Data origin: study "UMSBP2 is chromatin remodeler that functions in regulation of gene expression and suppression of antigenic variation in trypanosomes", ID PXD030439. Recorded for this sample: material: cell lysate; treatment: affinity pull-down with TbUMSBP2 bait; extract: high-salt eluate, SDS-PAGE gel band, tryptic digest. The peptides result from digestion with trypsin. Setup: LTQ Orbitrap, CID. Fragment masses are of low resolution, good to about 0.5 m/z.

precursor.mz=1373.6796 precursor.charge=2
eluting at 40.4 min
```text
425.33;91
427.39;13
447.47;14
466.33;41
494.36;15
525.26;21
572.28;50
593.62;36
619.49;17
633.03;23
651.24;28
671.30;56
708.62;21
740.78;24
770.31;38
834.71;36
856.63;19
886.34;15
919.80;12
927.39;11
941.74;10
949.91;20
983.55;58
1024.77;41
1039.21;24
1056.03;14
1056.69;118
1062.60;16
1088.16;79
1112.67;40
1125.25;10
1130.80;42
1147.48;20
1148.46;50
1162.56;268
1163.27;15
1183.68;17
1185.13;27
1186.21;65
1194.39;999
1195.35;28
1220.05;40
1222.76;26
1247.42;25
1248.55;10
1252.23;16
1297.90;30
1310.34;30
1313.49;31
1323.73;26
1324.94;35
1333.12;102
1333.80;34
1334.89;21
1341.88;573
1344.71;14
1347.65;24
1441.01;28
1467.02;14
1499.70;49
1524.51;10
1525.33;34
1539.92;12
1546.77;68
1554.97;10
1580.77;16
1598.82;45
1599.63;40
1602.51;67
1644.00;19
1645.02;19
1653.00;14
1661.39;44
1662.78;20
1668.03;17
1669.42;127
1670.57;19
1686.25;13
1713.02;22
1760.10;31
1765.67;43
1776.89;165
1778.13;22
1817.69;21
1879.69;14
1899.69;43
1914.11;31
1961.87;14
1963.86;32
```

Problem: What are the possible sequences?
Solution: IMDPDVISVDHYNVAQDVVQM[Oxidation]LTK (confidence 0.99)

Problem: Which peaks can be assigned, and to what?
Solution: 572.28 (b5), 671.30 (b6), 1088.16 (y19++), 1148.46 (y10), 1194.39 (y21++), 1499.70 (b13), 1580.77 (b14-H2O), 1598.82 (b14), 1599.63 (b14 isotope), 1776.89 (y15)

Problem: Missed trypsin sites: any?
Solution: It has none.

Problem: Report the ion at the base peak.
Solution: m/z 1194.39 corresponds to y21++, i.e. the last 21 residues (PDVISVDHYNVAQDVVQMLTK), charge 2+.

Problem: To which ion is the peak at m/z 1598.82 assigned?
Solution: The ion at m/z 1598.82 is b14, corresponding to the first 14 residues (IMDPDVISVDHYNV), charge 1+.

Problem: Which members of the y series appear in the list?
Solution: y10, y15, y19 and y21.